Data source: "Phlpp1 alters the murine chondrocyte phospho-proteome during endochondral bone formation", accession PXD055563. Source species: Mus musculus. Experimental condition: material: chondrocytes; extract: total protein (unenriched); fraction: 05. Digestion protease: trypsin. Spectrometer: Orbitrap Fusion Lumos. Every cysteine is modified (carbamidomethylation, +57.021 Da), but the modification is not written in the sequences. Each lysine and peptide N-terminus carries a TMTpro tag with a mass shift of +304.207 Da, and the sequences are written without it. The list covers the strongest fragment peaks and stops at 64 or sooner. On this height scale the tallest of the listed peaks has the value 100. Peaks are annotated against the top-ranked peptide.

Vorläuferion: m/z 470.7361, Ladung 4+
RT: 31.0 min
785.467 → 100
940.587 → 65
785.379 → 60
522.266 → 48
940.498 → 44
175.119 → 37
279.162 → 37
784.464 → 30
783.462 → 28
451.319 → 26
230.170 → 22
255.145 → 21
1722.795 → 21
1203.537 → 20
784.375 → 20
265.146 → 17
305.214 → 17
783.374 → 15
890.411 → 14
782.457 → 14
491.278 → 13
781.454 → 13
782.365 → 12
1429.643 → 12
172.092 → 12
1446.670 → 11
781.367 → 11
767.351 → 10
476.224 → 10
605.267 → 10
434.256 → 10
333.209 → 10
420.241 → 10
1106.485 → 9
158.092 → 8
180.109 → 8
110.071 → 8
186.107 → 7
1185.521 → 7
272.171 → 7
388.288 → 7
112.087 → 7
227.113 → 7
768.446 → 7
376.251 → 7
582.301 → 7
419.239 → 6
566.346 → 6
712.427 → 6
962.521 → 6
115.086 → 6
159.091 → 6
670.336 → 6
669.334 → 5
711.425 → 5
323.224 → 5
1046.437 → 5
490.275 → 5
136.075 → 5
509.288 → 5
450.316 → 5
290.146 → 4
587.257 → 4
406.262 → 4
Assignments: 175.119: y1 +R, 290.146: y2 +D, 476.224: y3 +W, 605.267: y4 +E, 890.411: y6 +ER, 1106.485: y8 +SE, 1203.537: y9 +P, 1446.670: y11 +SR, 434.256: b1 +E, 158.092: y1-NH3, 587.257: y4-H2O, 1185.521: y9-H2O, 1429.643: y11-NH3, 406.262: a1, 112.087: immonium R-NH3, 159.091: immonium W, 305.214: tag ion
Possible sequences:
#1 ESRPSEEREWDR (confident)
Mods: only the fixed ones
Chemical formula: C72[13C]7H123N23[15N]2O28
Calculated mass: 1878.9145 Da
Mass error: +0.4 ppm
Share of listed intensity explained: 19%
Bonds covered: 8 of 11
Species: Mus musculus